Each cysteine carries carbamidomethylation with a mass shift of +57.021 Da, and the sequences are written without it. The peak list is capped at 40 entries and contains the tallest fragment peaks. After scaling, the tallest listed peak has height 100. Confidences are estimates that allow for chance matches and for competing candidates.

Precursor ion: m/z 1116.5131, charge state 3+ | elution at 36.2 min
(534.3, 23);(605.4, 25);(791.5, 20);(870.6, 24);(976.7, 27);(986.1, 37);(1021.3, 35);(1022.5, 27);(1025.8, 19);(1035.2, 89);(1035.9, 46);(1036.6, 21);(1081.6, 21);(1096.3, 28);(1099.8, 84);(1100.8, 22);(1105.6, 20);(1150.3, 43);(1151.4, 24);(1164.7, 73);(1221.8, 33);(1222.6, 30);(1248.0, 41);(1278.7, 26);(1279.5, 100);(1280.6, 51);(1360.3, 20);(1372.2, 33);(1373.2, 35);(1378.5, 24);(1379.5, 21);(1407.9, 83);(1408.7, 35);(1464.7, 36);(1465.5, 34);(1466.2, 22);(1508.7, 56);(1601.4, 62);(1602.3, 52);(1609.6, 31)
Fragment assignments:
y4 534.3
y5 +A 605.4
y6 +W 791.5
y8 +DD 1021.3
y9 +E 1150.3
y10 +E 1279.5
y11 +V 1378.5
y21^2+ 1248.0
b16^2+ 870.6
b19^2+ +TEV 1035.2
b20^2+ +E 1099.8
b22^2+ +ED 1221.8
b24^2+ +DW 1372.2
b25^2+ +A 1407.9
b26^2+ +N 1464.7
b28^2+ +SW 1601.4
b18-H2O^2+ 976.7
y17^2+ or b19-H2O^2+ 1025.8
y8 M+1 1022.5
y9 M+1 1151.4
y10 M+1 1280.6
y11 M+1 1379.5
Leading candidate: KLPACGLNPGECELSITEVEEDDWANSWK (prob. 99%)
PTMs: only the fixed ones; Molecular formula: C144H219N37O51S2; Calculated mass: 3346.5122 Da; Intensity explained: 60%; Source protein: Ribosomal protein L11 methyltransferase (prmA, A0AAC9QV57); Organism: Eubacterium limosum; Neutral mass: 3346.517 Da; Order not shown by the fragments: K1-N8, P9-I16, T17-E18, S27-W28

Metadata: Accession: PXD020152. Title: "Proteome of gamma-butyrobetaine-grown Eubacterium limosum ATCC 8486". Species of origin: Eubacterium limosum. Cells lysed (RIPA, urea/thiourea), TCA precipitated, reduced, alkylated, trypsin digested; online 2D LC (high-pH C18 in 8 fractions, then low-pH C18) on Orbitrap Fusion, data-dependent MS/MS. Conditions of this sample: strain: ATCC 8486; genome: CP019962.1; material: cells; treatment: gamma-butyrobetaine as growth substrate; dose: 50 mM; medium: defined anaerobic low salt medium. The digesting enzyme was trypsin. The data come from Orbitrap Fusion. Fragment tolerance: 0.5 m/z.